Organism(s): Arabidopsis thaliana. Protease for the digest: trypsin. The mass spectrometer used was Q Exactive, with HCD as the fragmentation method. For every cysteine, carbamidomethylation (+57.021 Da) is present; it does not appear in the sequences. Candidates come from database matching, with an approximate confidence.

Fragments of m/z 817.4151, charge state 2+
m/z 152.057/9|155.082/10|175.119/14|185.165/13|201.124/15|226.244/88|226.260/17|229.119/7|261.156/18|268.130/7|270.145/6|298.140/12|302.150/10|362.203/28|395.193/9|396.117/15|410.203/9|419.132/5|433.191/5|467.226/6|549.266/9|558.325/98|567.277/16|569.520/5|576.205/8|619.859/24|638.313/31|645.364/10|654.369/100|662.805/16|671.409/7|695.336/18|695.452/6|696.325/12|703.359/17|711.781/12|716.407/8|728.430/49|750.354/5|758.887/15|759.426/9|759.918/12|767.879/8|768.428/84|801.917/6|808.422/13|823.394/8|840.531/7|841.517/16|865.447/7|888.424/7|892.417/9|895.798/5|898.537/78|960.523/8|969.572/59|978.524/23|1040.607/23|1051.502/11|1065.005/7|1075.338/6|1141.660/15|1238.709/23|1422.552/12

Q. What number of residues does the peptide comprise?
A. 17 residues.

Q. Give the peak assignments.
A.
* 201.12 = a2
* 229.12 = b2
* 261.16 = y3
* 270.15 = int(PTA)
* 298.14 = b3-H3PO4
* 362.20 = y4
* 395.19 = b4-H3PO4
* 396.12 = b3
* 558.33 = y6
* 567.28 = b6-H3PO4
* 576.21 = b5-H2O
* 619.86 = y14²⁺
* 638.31 = b7-H3PO4
* 671.41 = y7
* 695.34 = b8-H3PO4
* 703.36 = y15²⁺
* 728.43 = y8
* 768.43 = precursor-H3PO4²⁺
* 841.52 = y9
* 865.45 = b10-H3PO4
* 898.54 = y10
* 969.57 = y11
* 978.52 = b11-H3PO4
* 1040.61 = y12
* 1141.66 = y13
* 1238.71 = y14

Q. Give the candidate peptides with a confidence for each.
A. DIS(+79.97)PTAAGLGLPVTGGK, 99%

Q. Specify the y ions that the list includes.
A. y3, y4, y6, y7, y8, y9, y10, y11, y12, y13, y14 and y15.

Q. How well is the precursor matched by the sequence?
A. Calculated m/z 817.4135 implies an error of +2.0 ppm.

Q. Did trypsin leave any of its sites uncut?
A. The peptide contains none.

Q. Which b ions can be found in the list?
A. b2 and b3.